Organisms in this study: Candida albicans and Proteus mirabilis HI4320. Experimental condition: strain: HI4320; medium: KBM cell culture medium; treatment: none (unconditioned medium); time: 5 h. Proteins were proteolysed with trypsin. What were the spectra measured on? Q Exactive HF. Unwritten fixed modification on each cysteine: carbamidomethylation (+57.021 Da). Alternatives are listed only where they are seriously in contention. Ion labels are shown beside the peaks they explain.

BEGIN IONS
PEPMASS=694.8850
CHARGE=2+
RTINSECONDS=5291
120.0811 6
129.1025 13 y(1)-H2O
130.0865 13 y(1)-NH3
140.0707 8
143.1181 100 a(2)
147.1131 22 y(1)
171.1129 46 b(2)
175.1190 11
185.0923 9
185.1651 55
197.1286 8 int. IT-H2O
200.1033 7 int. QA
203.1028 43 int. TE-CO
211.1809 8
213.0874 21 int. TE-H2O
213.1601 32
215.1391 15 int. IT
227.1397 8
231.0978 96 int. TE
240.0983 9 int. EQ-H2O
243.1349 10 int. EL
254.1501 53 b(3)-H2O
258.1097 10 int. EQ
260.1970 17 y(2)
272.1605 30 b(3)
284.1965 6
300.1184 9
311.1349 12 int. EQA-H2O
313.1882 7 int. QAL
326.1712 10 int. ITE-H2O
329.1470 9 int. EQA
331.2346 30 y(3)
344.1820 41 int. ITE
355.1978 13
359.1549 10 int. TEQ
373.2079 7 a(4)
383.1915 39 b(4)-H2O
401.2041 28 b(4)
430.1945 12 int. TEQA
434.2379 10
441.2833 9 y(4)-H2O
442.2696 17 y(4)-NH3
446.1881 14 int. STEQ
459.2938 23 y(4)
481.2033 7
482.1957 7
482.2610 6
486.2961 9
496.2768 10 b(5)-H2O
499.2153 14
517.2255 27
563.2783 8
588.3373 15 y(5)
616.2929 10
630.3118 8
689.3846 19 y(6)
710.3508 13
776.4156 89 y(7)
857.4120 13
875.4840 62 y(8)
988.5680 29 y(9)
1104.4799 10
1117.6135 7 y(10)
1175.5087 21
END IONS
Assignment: GITELVSTEQALK
Reliability: firm, 99%
Chemical formula: C60H105N15O22
Matched intensity: 76%
Bond coverage: 11 of 12
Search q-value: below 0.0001
Protein: UDP-N-acetyl-D-mannosamine dehydrogenase (rffD, B4F1W0)
Protein positions: 373-385
Precursor neutral mass: 1387.755 Da
Likely co-fragmented peptide: VIASCFFEASTR/2 at m/z 694.34, with y(1) at 175.1190, b(2) at 213.1601, b(3) at 284.1965, y(4) at 434.2379, y(5) at 563.2783, y(6) at 710.3508, y(7) at 857.4120, y(9) at 1104.4799